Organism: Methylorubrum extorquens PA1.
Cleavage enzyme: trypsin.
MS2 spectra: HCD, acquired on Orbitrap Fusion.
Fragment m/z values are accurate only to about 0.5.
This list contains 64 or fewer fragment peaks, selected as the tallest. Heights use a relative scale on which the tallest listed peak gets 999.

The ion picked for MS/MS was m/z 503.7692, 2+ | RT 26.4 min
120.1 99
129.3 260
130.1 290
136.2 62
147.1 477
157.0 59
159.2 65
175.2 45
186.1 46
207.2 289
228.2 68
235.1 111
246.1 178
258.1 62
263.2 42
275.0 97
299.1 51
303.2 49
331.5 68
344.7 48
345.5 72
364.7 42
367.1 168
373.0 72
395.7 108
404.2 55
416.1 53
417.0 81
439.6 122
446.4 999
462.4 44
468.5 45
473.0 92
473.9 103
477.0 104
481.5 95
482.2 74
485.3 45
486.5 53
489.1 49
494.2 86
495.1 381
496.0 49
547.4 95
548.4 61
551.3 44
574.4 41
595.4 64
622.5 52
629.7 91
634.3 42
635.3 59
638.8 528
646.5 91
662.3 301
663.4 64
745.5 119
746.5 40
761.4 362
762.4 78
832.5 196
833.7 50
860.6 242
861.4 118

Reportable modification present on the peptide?
None to report.

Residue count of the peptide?
8 residues long.

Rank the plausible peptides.
DFRNEVVK
ID confidence: secure, 99%

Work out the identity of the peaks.
F immonium at 120.1; y(1)-NH3 at 130.1; y(1) at 147.1; y(2)-H2O at 228.2; a(2) at 235.1; y(2) at 246.1; b(2) at 263.2; y(7)++ at 446.4; precursor-H2O++ at 495.1; a(5) at 634.3; b(5) at 662.3; b(5) isotope at 663.4; b(6) at 761.4; b(6) isotope at 762.4; a(7) at 832.5; b(7) at 860.6; b(7) isotope at 861.4

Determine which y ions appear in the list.
y1, y2 and y7.

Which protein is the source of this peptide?
PrkA family serine protein kinase (BK022_07615, A0A1S1P685), residues 557 to 564.

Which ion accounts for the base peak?
Peak at m/z 446.4, assigned y(7)++: the last 7 residues (FRNEVVK), charge 2+.